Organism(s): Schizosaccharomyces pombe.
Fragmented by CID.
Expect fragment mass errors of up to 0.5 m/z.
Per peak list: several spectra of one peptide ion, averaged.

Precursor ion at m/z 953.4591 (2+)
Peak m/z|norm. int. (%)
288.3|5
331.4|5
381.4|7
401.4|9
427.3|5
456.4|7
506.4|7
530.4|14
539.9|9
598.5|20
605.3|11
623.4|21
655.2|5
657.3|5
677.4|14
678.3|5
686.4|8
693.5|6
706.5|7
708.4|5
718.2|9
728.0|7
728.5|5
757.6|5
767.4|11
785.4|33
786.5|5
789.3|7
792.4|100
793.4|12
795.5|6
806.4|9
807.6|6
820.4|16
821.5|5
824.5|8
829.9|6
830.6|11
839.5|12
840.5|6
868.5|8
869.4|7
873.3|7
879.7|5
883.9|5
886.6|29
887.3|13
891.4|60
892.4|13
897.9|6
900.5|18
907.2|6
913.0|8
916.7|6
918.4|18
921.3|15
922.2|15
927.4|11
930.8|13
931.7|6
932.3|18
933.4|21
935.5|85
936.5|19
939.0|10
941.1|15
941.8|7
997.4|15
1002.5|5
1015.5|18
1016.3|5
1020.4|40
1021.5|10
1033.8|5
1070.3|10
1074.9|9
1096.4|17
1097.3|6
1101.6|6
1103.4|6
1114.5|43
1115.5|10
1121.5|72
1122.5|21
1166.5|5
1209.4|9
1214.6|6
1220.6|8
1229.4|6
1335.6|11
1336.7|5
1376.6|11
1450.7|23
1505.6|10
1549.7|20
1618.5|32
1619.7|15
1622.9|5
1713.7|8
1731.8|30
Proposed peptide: DLQVDDVTEVDM[Oxidation]EILR [very strong]
Modified residues: oxidation on M12
Monoisotopic mass: 1904.9037 Da
Intensity explained: 48%
Backbone bonds with an ion: 14 of 15
Residues the ladder does not order: D1-L2
Labelled peaks:
y(2): 288.3
y(3): 401.4
y(4): 530.4
y(5): 677.4
y(5) 13C: 678.3
b(6): 686.4
b(7)-H2O: 767.4
b(7): 785.4
b(7) 13C: 786.5
y(6): 792.4
y(6) 13C: 793.4
y(14)^2: 839.5
b(8)-H2O: 868.5
y(7): 891.4
y(7) 13C: 892.4
b(9)-H2O: 997.4
y(8)-H2O: 1002.5
b(9): 1015.5
y(8): 1020.4
y(8) 13C: 1021.5
b(10): 1114.5
b(10) 13C: 1115.5
y(9): 1121.5
y(9) 13C: 1122.5
y(10): 1220.6
b(11): 1229.4
y(11): 1335.6
y(11) 13C: 1336.7
b(12): 1376.6
y(12): 1450.7
b(13): 1505.6
y(13): 1549.7
b(15)-H2O: 1713.7
b(15): 1731.8